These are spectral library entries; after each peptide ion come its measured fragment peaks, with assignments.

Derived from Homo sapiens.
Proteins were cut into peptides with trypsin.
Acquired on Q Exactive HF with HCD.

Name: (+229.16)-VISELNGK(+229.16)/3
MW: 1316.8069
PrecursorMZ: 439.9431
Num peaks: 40
110.024 10
155.045 5
157.126 17
173.150 6
186.153 5
197.128 8
199.072 7 int. SE-H2O
208.267 8
217.082 3 int. SE
229.167 4
230.170 100 cleaved tag
230.176 6
248.181 3
257.147 4
301.244 41 a1
313.243 9
328.254 5
329.238 88 b1
376.276 24 y1
414.328 10 a2
432.294 3
433.297 74 y2
442.323 64 b2
485.365 4
499.345 3
501.360 11 a3
511.344 49 b3-H2O
512.302 5
529.355 66 b3
530.314 51 y3-NH3
547.340 53 y3
558.308 5
612.392 9
630.402 46 a4
640.387 21 b4-H2O
643.398 7 y4-NH3
658.397 74 b4
660.425 3 y4
725.479 4
771.482 4 b5
Confidence: secure, 99%

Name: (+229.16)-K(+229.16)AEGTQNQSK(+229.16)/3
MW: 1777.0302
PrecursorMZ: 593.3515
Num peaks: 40
176.160 8
209.186 13
230.170 100 cleaved tag
280.220 18
294.218 13 b1^2
315.739 12
329.736 8 b2^2
376.276 36 y1
380.260 21
394.257 36 b3^2
422.768 16 b4^2
459.294 32
463.307 54 y2
464.287 9 b5-H2O^2
473.291 16 b5^2
481.805 17
523.324 27
537.321 29 b6^2
574.339 14 y3-NH3
587.428 20 b1
587.675 14 parent-NH3^3
591.366 24 y3
602.856 17
658.372 11 b8^2
688.380 10 y4-NH3
705.409 31 y4
787.507 12 b3
801.947 9
802.445 14
810.459 14
810.959 22
812.465 20
816.440 8 y5-NH3
844.528 11 b4
917.579 10 a5
945.577 9 b5
991.535 10 y7
1187.676 10 b7
1463.776 11
1467.806 10
Confidence: secure, 99%

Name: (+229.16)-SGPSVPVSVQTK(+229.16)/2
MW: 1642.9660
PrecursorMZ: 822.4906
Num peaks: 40
169.134 8 int. VP-CO
173.150 11
176.160 5
186.153 10
188.160 7
197.128 6 int. VP
230.170 100 cleaved tag
230.176 8
266.150 9 int. PSV-H2O
284.160 7 int. PSV
289.207 12 a1
317.202 26 b1
346.228 5 a2
374.224 22 b2
376.275 29 y1
443.281 6 a3
477.323 30 y2
514.319 7
530.314 22 a4
540.298 12 b4-H2O
546.382 5
558.309 63 b4
588.355 8 y3-NH3
601.351 8
605.382 29 y3
611.372 12
629.382 89 a5
639.366 10 b5-H2O
657.377 50 b5
704.450 11 y4
791.482 28 y5
825.503 7 a7
833.485 6
853.498 10 b7
940.531 11 b8
969.595 5 y7-H2O
987.603 73 y7
1039.600 6 b9
1486.851 6
1489.857 13
Confidence: secure, 99%

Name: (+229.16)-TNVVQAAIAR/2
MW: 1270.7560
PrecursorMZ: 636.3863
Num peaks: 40
110.072 45
116.071 7
158.092 16 y1-NH3
173.150 15
175.119 51 y1
176.160 10
176.166 7
186.153 9
188.160 12
229.130 10 y2-NH3
230.170 100 cleaved tag
230.177 48
246.156 8 y2
248.181 33
248.187 15
287.191 9
303.223 17 a1
322.202 15
331.217 29 b1
376.276 17
386.232 8
445.261 20 b2
478.286 16
480.320 8
501.314 7 y5
516.334 20 a3
535.308 31
544.329 49 b3
629.371 8 y6
643.398 36 b4
728.441 13 y7
771.456 27 b5
827.510 9 y8
842.494 26 b6
913.531 27 b7
941.553 19 y9
1042.600 15
1113.635 27
1114.636 38
1116.645 27
Confidence: secure, 99%

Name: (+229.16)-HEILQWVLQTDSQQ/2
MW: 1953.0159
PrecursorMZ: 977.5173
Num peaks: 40
110.072 29 H immonium
120.081 20
136.076 11
138.055 9
147.077 22 y1
159.092 47 W immonium
195.077 8
213.087 9
216.098 14 int. SQ
217.082 12 int. TD
230.170 49 cleaved tag
230.177 26
240.098 11
241.082 14
242.150 13 int. LQ
248.181 20
257.124 18 y2-H2O
258.109 29 y2-NH3
327.130 9
345.141 9 y3-NH3
367.229 20 b1
376.276 14
414.162 8
425.753 30
459.245 26
496.272 56 b2
518.794 25
556.297 7
568.328 7 b7^2
581.362 8 a3
609.357 60 b3
722.441 52 b4
739.468 14
822.505 11 a5
850.500 100 b5
913.593 8
992.589 7
1008.585 21 a6
1036.580 26 b6
1135.648 13 b7
Confidence: secure, 99%

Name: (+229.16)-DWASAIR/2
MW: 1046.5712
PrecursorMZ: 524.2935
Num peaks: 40
110.072 37
116.071 9
120.081 7
136.076 9
156.113 7
158.092 16 y1-NH3
159.092 20 W immonium
173.150 8
175.119 50 y1
176.160 7
185.127 6
186.153 9
188.160 12
230.170 100 cleaved tag
230.177 20
248.181 21
248.187 6
271.176 7 y2-NH3
273.212 9
343.253 7
345.197 22 b1
376.275 27
472.297 8
489.360 6
531.277 13 b2
602.314 16 b3
661.350 6 a4
671.335 18 b4-H2O
684.457 6
689.346 30 b4
703.388 38 y6
732.387 7 a5
742.373 6 b5-H2O
760.382 10 b5
827.464 6
889.451 7
890.452 9
892.462 6
892.564 7
893.460 12
Confidence: secure, 99%